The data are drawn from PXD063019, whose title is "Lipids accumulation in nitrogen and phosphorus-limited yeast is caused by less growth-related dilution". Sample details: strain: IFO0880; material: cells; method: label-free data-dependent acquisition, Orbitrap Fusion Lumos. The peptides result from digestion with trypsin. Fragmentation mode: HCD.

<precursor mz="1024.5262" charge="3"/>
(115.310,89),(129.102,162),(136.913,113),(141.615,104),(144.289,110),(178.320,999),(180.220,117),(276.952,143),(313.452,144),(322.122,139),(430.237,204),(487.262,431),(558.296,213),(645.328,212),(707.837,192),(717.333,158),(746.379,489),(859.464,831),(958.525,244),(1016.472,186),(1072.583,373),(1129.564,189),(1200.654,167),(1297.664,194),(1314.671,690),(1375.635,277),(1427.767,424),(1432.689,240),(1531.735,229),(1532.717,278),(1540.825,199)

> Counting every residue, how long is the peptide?
30 residues long.

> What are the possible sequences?
KVGGTIDDTELMDGVLLNQNVITSAGGPTR, confident, 99%

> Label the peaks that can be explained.
y4 430.237, y5 487.262, y6 558.296, y7 645.328, b14-H2O²⁺ 707.837, y8 746.379, y9 859.464, y10 958.525, b10 1016.472, y11 1072.583, b11 1129.564, y12 1200.654, y13-NH3 1297.664, y13 1314.671, b13 1375.635, y14 1427.767, b14 1432.689, b15 1531.735, y15 1540.825

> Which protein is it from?
T-complex protein 1 subunit delta (AAT19DRAFT_15258, A0A2T0A6P3, Rhodotorula toruloides), residues 211 to 240; it is shared, with other genes numbering 2.

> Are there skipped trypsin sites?
Yes, 1: after K1.